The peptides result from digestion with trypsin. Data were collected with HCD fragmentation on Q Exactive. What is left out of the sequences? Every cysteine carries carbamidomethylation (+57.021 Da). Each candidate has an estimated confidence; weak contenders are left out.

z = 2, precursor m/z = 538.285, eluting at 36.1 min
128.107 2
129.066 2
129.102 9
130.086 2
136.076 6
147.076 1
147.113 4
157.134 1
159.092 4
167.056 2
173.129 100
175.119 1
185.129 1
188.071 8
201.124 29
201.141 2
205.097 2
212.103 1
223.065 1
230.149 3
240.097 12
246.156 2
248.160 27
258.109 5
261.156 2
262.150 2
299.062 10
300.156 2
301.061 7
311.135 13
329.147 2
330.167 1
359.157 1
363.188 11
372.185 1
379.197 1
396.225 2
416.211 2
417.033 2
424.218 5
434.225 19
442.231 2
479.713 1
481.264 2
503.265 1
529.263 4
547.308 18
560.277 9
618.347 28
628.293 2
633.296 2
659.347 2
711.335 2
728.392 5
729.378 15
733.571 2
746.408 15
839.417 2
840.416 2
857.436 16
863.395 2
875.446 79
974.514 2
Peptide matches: {"TVEQALADTK": 0.99}
Mods: none
Molecular formula: C45H78N12O18
Theoretical neutral mass: 1074.5557 Da
Bond coverage: 9 of 9
Observed mass: 1074.555 Da
Stretches of unproven order: none
Interpreted peaks: {"y1-H2O": 129.102, "y1-NH3": 130.086, "y1": 147.113, "internal AL-CO": 157.134, "a2": 173.129, "internal AL": 185.129, "b2": 201.124, "y2-H2O": 230.149, "internal EQ-H2O": 240.097, "y2": 248.160, "internal EQ": 258.109, "internal LAD": 300.156, "internal EQA-H2O": 311.135, "internal EQA": 329.147, "b3": 330.167, "y3": 363.188, "y4-H2O": 416.211, "y4": 434.225, "internal EQAL": 442.231, "b5": 529.263, "y5": 547.308, "y6": 618.347, "y7-H2O": 728.392, "y7-NH3": 729.378, "y7": 746.408, "y8-H2O": 857.436, "y8": 875.446, "y9": 974.514}